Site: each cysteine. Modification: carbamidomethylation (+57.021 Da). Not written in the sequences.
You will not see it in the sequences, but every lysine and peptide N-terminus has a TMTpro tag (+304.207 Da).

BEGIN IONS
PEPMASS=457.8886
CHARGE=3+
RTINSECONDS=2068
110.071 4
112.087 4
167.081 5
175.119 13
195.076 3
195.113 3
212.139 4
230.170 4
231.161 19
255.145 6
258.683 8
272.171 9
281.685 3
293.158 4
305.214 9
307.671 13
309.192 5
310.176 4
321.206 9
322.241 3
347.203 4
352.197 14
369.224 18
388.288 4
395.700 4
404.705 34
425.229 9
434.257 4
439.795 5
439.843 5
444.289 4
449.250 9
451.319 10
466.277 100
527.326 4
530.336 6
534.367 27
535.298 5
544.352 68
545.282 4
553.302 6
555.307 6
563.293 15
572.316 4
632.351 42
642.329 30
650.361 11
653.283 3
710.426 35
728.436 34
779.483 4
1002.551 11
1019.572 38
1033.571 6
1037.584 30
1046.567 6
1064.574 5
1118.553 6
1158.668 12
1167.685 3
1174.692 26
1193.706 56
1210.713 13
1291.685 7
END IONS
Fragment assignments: 112.087: imm(R-NH3); 175.119: y1; 195.113: PP internal; 231.161: b1 2+; 255.145: y2-NH3; 272.171: y2; 305.214: cleaved tag; 321.206: b3-H3PO4 2+; 352.197: y3-NH3; 369.224: y3; 404.705: b4-H3PO4 2+; 425.229: parent-H3PO4 3+; 449.250: y4-NH3; 466.277: y4; 535.298: y5-H3PO4; 544.352: b2-H3PO4; 632.351: y6-H3PO4; 642.329: b2
Call: RT[Phospho]PS[Phospho]PPPR, probability 99%
Modified residues: phosphorylation on T2 and phosphorylation on S4
Formula: C47[13C]7H93N15[15N]2O20P2
Mass error: +0.4 ppm
Explained intensity: 46%
Bond coverage: 6 of 7
Source protein: Serine/arginine repetitive matrix protein 1 (Srrm1, Q52KI8)
Protein's organism: Mus musculus
Measured neutral mass: 1370.644 Da

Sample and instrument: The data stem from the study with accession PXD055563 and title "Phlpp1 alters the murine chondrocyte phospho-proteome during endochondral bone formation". The sample material stems from Mus musculus. Conditions of this sample: material: chondrocytes; extract: phosphopeptide enriched (Fe-NTA); fraction: 04. Digested with trypsin. Instrument of acquisition: Orbitrap Fusion Lumos.